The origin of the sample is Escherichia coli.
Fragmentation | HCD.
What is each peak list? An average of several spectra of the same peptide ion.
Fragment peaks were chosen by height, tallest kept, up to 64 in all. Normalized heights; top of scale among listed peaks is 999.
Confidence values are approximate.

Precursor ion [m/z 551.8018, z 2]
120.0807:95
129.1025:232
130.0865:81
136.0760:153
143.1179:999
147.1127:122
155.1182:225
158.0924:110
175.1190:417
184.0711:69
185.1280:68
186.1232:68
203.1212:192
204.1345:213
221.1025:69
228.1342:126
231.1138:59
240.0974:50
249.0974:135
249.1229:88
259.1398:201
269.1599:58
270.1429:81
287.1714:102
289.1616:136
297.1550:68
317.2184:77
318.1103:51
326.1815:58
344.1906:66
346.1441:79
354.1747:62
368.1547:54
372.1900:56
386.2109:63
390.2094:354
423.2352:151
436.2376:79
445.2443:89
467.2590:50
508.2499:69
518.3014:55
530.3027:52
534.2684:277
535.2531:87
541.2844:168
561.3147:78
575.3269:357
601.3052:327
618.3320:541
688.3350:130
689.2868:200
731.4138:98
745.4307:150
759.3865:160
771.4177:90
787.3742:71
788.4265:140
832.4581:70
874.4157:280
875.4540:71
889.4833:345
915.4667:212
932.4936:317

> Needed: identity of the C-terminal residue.
Arginine, R.

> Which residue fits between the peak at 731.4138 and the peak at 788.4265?
Peak-to-peak difference 57.0127; matches glycine (G), residue mass 57.0215.

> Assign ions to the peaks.
143.1179 is a2, 618.3320 is y6, 175.1190 is y1, 390.2094 is y4, 601.3052 is y6-NH3, 932.4936 is y10, 915.4667 is y10-NH3, 788.4265 is y8, 289.1616 is y3, 228.1342 is b3, 158.0924 is y1-NH3, 731.4138 is y7, 771.4177 is y8-NH3, 436.2376 is b10^2, 561.3147 is y5, 875.4540 is y9, 297.1550 is b4-H2O, 344.1906 is a5, 386.2109 is y8-NH3^2, 354.1747 is b5-H2O, 372.1900 is b5, 467.2590 is b6-H2O

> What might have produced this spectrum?
GIGSGLGK[Carbamyl]TGGR
Conf.: 99%

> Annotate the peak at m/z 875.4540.
The peak at m/z 875.4540 is the ion y9, which here means the last 9 residues (SGLGKTGGR), charge 1+.

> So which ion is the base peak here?
At m/z 143.1179 the ion is a2, which denotes the first 2 residues (GI), charge 1+, minus CO.

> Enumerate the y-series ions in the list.
y1, y3, y4, y5, y6, y7, y8, y9 and y10.